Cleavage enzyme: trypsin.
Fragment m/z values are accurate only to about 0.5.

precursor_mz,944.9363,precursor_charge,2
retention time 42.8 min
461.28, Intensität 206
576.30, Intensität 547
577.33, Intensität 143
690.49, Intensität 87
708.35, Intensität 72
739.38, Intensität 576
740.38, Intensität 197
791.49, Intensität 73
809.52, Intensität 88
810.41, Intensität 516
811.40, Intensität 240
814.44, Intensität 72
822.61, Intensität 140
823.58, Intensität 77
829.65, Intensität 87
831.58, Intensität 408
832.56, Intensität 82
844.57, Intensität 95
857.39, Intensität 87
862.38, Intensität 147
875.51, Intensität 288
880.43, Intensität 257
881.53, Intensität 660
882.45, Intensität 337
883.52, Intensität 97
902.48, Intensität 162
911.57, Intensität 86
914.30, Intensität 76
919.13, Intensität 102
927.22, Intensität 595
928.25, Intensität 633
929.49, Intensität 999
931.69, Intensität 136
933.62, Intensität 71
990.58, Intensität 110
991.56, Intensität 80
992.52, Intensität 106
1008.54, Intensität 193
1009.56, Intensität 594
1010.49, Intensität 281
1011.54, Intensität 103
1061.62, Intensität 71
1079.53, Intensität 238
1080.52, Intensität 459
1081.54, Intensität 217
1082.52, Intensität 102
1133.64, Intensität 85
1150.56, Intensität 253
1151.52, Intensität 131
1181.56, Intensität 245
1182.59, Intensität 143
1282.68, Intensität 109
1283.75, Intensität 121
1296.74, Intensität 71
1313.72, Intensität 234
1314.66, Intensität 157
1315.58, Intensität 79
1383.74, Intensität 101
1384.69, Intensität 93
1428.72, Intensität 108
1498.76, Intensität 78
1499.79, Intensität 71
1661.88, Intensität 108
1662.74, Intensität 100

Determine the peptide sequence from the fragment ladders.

With a charge of 2+, the precursor at m/z 944.9363 amounts to 1887.858 Da as a neutral molecule.

y series, read from the C-terminus, starting from water plus a proton (19.018):
y? 461.28: +442.26 = an open gap
y? 576.30: +115.02 = D
y? 739.38: +163.08 = Y
y? 810.41: +71.03 = A
y? 881.53: +71.12 = A
y? 1009.56: +128.03 = K/Q
y? 1080.52: +70.96 = A
y? 1181.56: +101.04 = T
y? 1282.68: +101.12 = T
y? 1383.74: +101.06 = T
y? 1498.76: +115.02 = D
y? 1661.88: +163.12 = Y
Going from the last y ion to the whole peptide (MH+): 226.99 = a gap that could be A + R, or K/Q + V, or L/I + N

b ladder (N-terminus first), start = proton (1.007):
b? 708.35: +707.34 = an open gap
b? 809.52: +101.17 = T
b? 880.43: +70.91 = A
b? 1008.54: +128.11 = K/Q
b? 1079.53: +70.99 = A
b? 1150.56: +71.03 = A
b? 1313.72: +163.16 = Y
b? 1428.72: +115.00 = D
Subtract the last b ion from the whole peptide (MH+, less water): 442.13 = an open gap

Putting the steps together: [226.99]YDTTTA(K/Q)AAYD[442.26]. This is not a full sequence.

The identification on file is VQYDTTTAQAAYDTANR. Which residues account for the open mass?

226.99: VQ, 227.127 by calculation
442.26: TANR, 442.229 by calculation
The peptide's calculated mass is 1887.860 Da.

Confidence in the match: 0.99
Fragment matches: 461.28 y4, 576.30 y5, 739.38 y6, 810.41 y7, 881.53 y8, 1009.56 y9, 1080.52 y10, 1181.56 y11, 1282.68 y12, 1383.74 y13, 1498.76 y14, 1661.88 y15, 831.58 y15++, 708.35 b6, 809.52 b7, 880.43 b8, 1008.54 b9, 1079.53 b10, 1150.56 b11, 1313.72 b12, 1428.72 b13, 992.52 y9-NH3, 791.49 b7-H2O, 862.38 b8-H2O, 990.58 b9-H2O, 1061.62 b10-H2O, 1296.74 b12-NH3, 577.33 y5 M+1, 740.38 y6 M+1, 811.40 y7 M+1, 882.45 y8 M+1, 991.56 b9-H2O M+1, 1010.49 y9 M+1, 1081.54 y10 M+1, 1151.52 b11 M+1, 1182.59 y11 M+1, 1314.66 b12 M+1, 1384.69 y13 M+1, 1499.79 y14 M+1, 1662.74 y15 M+1